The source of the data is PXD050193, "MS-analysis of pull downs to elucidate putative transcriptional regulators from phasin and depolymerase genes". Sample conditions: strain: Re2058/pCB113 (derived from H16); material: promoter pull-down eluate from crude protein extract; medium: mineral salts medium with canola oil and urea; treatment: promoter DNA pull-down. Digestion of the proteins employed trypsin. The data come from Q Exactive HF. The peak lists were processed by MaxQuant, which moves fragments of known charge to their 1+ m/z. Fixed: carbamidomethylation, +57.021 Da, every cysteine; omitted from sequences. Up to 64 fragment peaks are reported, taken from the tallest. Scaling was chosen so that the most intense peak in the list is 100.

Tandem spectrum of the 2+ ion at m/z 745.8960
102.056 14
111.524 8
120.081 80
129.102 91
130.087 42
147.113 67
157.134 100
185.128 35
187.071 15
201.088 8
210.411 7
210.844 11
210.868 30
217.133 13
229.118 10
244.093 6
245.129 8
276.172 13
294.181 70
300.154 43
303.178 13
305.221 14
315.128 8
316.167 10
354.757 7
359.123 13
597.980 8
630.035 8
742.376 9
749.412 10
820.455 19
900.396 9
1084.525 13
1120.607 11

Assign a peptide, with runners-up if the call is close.
AIDAGDKAAAAEIFK
Confidence in the match: very high

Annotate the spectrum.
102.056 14 immonium E
111.524 8 unassigned
120.081 80 immonium F
129.102 91 y(1)-H2O
130.087 42 y(1)-NH3
147.113 67 y(1)
157.134 100 a(2)
185.128 35 b(2)
187.071 15 DA internal
201.088 8 AE internal
210.411 7 unassigned
210.844 11 unassigned
210.868 30 unassigned
217.133 13 unassigned
229.118 10 ID internal
244.093 6 DAG internal
245.129 8 unassigned
276.172 13 y(2)-H2O
294.181 70 y(2)
300.154 43 b(3)
303.178 13 unassigned
305.221 14 unassigned
315.128 8 unassigned
316.167 10 unassigned
354.757 7 unassigned
359.123 13 unassigned
597.980 8 unassigned
630.035 8 unassigned
742.376 9 b(8)
749.412 10 y(7)
820.455 19 y(8)
900.396 9 unassigned
1084.525 13 b(12)
1120.607 11 y(11)